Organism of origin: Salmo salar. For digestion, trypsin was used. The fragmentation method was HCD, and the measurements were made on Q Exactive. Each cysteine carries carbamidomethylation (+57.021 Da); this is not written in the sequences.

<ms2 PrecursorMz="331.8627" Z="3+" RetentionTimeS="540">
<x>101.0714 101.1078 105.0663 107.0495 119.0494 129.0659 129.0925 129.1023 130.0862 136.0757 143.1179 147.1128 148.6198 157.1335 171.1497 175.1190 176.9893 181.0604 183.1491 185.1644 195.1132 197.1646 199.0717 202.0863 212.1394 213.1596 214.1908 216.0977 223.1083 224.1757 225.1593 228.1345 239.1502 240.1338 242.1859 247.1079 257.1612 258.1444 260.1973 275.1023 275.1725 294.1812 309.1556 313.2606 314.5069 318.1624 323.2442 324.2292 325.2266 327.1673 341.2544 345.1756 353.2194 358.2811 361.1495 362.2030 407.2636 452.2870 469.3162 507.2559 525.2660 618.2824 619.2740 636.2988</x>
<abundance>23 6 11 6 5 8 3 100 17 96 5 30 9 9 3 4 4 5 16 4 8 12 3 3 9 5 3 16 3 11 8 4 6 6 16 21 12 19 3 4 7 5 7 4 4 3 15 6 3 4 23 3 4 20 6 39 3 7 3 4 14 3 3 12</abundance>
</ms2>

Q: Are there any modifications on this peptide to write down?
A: No modification to report.

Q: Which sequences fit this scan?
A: {"KLVQYSQK": 0.99}

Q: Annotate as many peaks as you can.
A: 101.0714: imm(Q) | 101.1078: a1 | 129.1023: y1-H2O | 130.0862: y1-NH3 | 136.0757: imm(Y) | 147.1128: y1 | 185.1644: LV-CO internal | 213.1596: LV internal | 214.1908: a2 | 216.0977: SQ internal | 224.1757: b2-H2O | 225.1593: b2-NH3 | 228.1345: VQ internal | 242.1859: b2 | 257.1612: y2-H2O | 258.1444: y2-NH3 | 275.1725: y2 | 313.2606: a3 | 318.1624: y5-H2O 2+ | 323.2442: b3-H2O | 324.2292: b3-NH3 | 327.1673: y5 2+ | 341.2544: b3 | 345.1756: y3-NH3 | 362.2030: y3 | 452.2870: b4-NH3 | 469.3162: b4 | 507.2559: y4-H2O | 525.2660: y4 | 636.2988: y5-NH3